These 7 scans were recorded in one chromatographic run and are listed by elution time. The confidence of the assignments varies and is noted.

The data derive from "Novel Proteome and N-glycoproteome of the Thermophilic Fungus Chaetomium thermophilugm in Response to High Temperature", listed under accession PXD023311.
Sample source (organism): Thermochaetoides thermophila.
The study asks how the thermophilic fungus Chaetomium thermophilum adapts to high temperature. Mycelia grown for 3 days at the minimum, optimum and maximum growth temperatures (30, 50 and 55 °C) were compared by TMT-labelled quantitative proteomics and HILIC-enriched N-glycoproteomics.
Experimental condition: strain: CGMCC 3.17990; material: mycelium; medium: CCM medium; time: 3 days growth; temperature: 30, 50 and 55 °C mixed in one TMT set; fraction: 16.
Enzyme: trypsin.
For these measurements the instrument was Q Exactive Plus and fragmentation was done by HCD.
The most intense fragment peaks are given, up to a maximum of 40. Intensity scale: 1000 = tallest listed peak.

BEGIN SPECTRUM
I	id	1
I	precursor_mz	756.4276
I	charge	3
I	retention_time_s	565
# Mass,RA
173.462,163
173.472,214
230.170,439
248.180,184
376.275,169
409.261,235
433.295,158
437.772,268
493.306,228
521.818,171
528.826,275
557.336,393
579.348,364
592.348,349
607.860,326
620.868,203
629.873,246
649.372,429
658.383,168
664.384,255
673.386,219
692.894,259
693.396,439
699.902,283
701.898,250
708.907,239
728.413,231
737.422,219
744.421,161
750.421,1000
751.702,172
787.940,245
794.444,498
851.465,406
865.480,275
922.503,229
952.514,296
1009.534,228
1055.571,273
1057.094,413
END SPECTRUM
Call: [TMT6plex]-K[TMT6plex]TE[Carbamidomethyl]PAATTSATTSEK[TMT6plex] (weak); else [TMT6plex]-K[TMT6plex]TEPAATTSATTSE[Carbamidomethyl]K[TMT6plex] (very weak)
Peak identities, taking the likeliest candidate: {"prec-H2O³⁺": 750.421, "y5": 794.444, "y4": 693.396, "whole tag": 230.170, "b8-H2O²⁺": 649.372, "b6²⁺": 557.336, "y3": 592.348, "b7²⁺": 607.860, "y7": 952.514, "y6": 865.480, "b3²⁺": 437.772, "b9-H2O²⁺": 692.894, "b9²⁺": 701.898, "b11²⁺": 787.940, "b10-H2O²⁺": 728.413, "b10²⁺": 737.422, "b5²⁺": 521.818, "y1": 376.275, "b8²⁺": 658.383}

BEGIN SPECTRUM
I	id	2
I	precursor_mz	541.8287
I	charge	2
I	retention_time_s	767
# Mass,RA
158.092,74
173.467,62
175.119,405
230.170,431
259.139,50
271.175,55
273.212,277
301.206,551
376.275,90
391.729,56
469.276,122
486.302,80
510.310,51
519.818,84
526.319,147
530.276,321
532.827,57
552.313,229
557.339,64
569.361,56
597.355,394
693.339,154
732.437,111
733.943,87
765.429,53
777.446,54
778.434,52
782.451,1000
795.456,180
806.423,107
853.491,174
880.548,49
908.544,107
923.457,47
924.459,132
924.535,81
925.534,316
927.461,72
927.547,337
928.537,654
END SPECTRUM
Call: [TMT6plex]-APQAPTLR (very strong)
Protein: non-specific serine/threonine protein kinase (CTHT_0023350, G0S4S4)
Peak identities: {"y7": 782.451, "b1": 301.206, "whole tag": 230.170, "y1": 175.119, "b4": 597.355, "a1": 273.212, "b6": 795.456, "b3": 526.319, "y4-NH3": 469.276, "b7": 908.544, "y4": 486.302, "y1-NH3": 158.092, "y5": 557.339, "prec-H2O²⁺": 532.827, "y7²⁺": 391.729, "a4": 569.361, "y2-NH3": 271.175, "b6-H2O": 777.446, "y7-NH3": 765.429, "b6-NH3": 778.434, "a7": 880.548}

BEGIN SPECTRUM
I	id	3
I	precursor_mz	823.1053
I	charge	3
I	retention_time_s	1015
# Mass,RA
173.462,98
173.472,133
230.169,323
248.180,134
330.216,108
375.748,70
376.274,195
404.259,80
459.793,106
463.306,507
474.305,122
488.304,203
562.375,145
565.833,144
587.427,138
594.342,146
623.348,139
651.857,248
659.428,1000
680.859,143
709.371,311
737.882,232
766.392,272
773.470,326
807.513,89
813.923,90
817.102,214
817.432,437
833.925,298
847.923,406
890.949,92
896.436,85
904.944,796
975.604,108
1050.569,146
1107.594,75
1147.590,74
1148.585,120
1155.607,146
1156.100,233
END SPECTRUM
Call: not identified

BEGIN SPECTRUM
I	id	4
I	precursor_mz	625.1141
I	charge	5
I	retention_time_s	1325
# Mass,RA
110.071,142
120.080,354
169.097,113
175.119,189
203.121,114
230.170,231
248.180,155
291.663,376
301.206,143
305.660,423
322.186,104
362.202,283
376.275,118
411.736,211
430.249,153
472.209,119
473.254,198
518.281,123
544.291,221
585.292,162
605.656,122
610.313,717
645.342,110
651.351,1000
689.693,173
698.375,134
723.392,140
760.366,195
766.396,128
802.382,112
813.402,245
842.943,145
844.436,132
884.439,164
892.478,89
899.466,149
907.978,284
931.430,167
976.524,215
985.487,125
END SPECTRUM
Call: [TMT6plex]-AENTDNGFVEPNK[TMT6plex]FNTADIIC[Carbamidomethyl]HR selected as M+1 (moderate); else [TMT6plex]-AENTDN[Deamidated]GFVEPNK[TMT6plex]FNTADIIC[Carbamidomethyl]HR (very weak); else [TMT6plex]-AENTDNGFVEPNK[TMT6plex]FN[Deamidated]TADIIC[Carbamidomethyl]HR (very weak)
Protein: lytic cellulose monooxygenase (C4-dehydrogenating) (CTHT_0025030, G0S5P8)
Peak identities, taking the likeliest candidate: {"F immonium": 120.080, "y13²⁺": 907.978, "y6": 813.402, "whole tag": 230.170, "b3": 544.291, "b5": 760.366, "y1": 175.119, "b7": 931.430, "y7": 884.439, "y4": 585.292, "b2": 430.249, "y13-NH3²⁺": 899.466, "b1": 301.206, "H immonium": 110.071, "y5": 698.375, "y8": 985.487, "y13³⁺": 605.656, "y3": 472.209, "b4": 645.342}

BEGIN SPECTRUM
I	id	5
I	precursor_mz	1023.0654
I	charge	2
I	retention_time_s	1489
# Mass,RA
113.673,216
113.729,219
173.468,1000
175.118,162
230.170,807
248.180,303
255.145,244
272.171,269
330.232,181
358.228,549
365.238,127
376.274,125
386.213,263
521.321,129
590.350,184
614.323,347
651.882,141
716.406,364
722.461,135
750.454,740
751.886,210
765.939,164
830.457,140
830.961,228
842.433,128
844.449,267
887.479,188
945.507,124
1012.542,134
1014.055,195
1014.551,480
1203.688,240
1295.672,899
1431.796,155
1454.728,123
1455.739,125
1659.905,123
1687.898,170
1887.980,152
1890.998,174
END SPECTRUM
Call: [TMT6plex]-ARQYPWGIVEVENPR selected as M+2 (strong)
Protein: Septin-type G domain-containing protein (CTHT_0011000, G0S0R8)
Peak identities: {"y11": 1295.672, "whole tag": 230.170, "y5": 614.323, "y2": 272.171, "y3": 386.213, "y2-NH3": 255.145, "y1": 175.118, "y9": 1012.542, "y7": 842.433}

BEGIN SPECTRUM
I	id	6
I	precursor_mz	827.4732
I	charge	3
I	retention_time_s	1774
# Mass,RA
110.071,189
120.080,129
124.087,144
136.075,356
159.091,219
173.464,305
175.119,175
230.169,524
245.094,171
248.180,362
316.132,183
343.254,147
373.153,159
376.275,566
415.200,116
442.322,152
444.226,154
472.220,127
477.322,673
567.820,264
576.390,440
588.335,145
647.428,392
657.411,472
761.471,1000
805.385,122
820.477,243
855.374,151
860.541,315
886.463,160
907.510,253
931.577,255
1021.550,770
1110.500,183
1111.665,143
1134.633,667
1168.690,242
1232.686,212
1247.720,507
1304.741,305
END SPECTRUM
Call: [TMT6plex]-IVSQYSNLLGPM[Oxidation]AVNAVTK[TMT6plex] selected as M+1 (very strong)
Protein: T-complex protein 1 subunit delta (CTHT_0054460, G0SBR0)
Peak identities: {"y5": 761.471, "b7": 1021.550, "y2": 477.322, "b8": 1134.633, "y1": 376.275, "whole tag": 230.169, "b9": 1247.720, "b4": 657.411, "y3": 576.390, "y4": 647.428, "Y immonium": 136.075, "y6": 860.541, "b10": 1304.741, "y7": 931.577, "b6": 907.510, "b5": 820.477, "y10-CH4SO": 1168.690, "y10": 1232.686, "internal PM[Oxidation]A": 316.132, "internal PM[Oxidation]": 245.094, "internal GPM[Oxidation]A": 373.153, "b2": 442.322, "b1": 343.254, "y9²⁺": 588.335, "y9-CH4SO": 1111.665, "internal LGPM[Oxidation]": 415.200}

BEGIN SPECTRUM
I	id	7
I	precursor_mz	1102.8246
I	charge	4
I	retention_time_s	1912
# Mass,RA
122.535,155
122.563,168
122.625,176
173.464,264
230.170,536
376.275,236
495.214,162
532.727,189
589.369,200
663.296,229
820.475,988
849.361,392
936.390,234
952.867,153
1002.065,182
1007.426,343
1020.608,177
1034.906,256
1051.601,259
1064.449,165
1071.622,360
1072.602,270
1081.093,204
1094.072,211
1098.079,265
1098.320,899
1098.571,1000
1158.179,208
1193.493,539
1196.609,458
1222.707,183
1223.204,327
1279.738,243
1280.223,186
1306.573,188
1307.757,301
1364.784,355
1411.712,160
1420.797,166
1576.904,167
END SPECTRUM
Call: [TMT6plex]-DC[Carbamidomethyl]SAGESAGELSSAQNGLEIYK[TMT6plex]EEFVK[TMT6plex]PFAEK[TMT6plex] selected as M+1 (moderate); else [TMT6plex]-DC[Carbamidomethyl]SAGESAGELSSAQN[Deamidated]GLEIYK[TMT6plex]EEFVK[TMT6plex]PFAEK[TMT6plex] (very weak)
Protein: Glucanase (CTHT_0042000, G0SAE6)
Peak identities, taking the likeliest candidate: {"prec-NH3⁴⁺ iso1": 1098.571, "y5": 820.475, "prec-NH3⁴⁺": 1098.320, "b10": 1193.493, "whole tag": 230.170, "b27³⁺": 1196.609, "b6": 849.361, "y17²⁺": 1364.784, "b8": 1007.426, "y14²⁺ iso1": 1223.204, "y16²⁺": 1307.757, "prec-H2O⁴⁺": 1098.079, "y1": 376.275, "b7": 936.390, "b4": 663.296, "y13²⁺": 1158.179, "y6²⁺": 589.369, "b11": 1306.573, "y14²⁺": 1222.707, "b9": 1064.449, "y18³⁺": 952.867}